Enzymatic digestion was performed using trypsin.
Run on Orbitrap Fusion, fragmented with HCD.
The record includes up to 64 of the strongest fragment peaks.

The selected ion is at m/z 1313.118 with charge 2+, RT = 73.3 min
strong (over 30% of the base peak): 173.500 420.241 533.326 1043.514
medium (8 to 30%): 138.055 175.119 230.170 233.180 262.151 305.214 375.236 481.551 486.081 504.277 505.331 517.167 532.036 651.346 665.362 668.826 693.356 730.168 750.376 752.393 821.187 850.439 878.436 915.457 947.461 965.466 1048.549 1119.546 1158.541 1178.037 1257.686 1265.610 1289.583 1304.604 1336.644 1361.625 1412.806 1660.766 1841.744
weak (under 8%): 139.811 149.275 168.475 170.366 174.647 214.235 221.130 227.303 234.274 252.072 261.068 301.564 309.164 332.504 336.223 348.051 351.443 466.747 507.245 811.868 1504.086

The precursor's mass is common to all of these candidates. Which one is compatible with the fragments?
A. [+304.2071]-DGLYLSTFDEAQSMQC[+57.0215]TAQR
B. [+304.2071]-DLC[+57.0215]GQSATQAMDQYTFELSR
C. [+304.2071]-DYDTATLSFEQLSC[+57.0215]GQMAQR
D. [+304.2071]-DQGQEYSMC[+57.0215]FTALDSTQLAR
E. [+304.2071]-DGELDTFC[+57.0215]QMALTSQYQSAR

B
A count of matched b and y ions gives 2 for A, 19 for B, 2 for C, 2 for D and 2 for E.

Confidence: 99%
Interpreted peaks:
175.119,y1 +R
262.151,y2 +S
375.236,y3 +L
504.277,y4 +E
651.346,y5 +F
752.393,y6 +T
915.457,y7 +Y
1043.514,y8 +Q
1158.541,y9 +D
1289.583,y10 +M
1660.766,y14
420.241,b1 +[+304.2071]-D
533.326,b2 +L
693.356,b3 +C[+57.0215]
750.376,b4 +G
878.436,b5 +Q
965.466,b6 +S
1265.610,b9 +ATQ
1336.644,b10 +A
947.461,b6-H2O
1119.546,b8-H2O
505.331,a2
665.362,a3
850.439,a5
1304.604,p-NH3++
305.214,tag ion